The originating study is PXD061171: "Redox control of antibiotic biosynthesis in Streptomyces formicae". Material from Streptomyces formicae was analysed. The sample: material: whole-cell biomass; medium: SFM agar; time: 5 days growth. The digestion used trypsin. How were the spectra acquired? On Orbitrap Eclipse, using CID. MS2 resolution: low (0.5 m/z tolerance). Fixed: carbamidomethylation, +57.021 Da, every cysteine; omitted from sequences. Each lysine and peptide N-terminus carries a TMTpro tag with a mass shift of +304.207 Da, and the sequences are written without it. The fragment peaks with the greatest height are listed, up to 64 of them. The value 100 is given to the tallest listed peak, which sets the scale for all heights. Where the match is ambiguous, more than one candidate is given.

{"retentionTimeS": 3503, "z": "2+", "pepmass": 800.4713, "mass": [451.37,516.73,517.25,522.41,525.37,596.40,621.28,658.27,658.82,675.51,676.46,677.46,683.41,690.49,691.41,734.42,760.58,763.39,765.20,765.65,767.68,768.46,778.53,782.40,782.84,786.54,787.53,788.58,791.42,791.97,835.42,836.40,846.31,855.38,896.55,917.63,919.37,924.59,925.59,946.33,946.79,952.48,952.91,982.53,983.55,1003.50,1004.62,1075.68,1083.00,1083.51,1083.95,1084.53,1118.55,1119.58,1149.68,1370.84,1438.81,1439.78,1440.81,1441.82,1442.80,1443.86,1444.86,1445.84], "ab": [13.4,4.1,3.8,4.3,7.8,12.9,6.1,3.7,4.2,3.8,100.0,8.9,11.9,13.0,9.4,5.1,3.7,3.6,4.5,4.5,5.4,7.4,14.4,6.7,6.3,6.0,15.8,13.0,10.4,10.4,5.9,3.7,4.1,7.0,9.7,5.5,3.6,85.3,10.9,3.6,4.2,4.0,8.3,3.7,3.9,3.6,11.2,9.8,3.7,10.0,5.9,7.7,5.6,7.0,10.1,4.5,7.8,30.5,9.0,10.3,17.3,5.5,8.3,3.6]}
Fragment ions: y(1) +K = 451.37 | y(2) +A = 522.41 | y(4) +PG = 676.46 | y(6) +LQ = 917.63 | y(7) +S = 1004.62 | y(8) +A = 1075.68 | b(2) +GY = 525.37 | b(3) +A = 596.40 | b(4) +S = 683.41 | b(6) +LQ = 924.59 | b(9) +PGA = 1149.68 | y(5)-H2O = 786.54 | y(5)-NH3 = 787.53 | b(5)-H2O = 778.53 | b(7)-H2O = 1003.50 | a(5) = 768.46 | a(6) = 896.55 | parent-H2O(2+) = 791.42 | y(4) isotope = 677.46 | b(6) isotope = 925.59
Top candidate: GYASLQPGAK (99%)
PTMs: only the fixed ones
Matched intensity: 55%
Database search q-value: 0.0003
From protein: Secreted protein (KY5_6564, A0A291QJ30)
Species: Streptomyces formicae
Neutral mass: 1598.928 Da
Residues the ladder does not order: G1-Y2, L5-Q6, P7-G8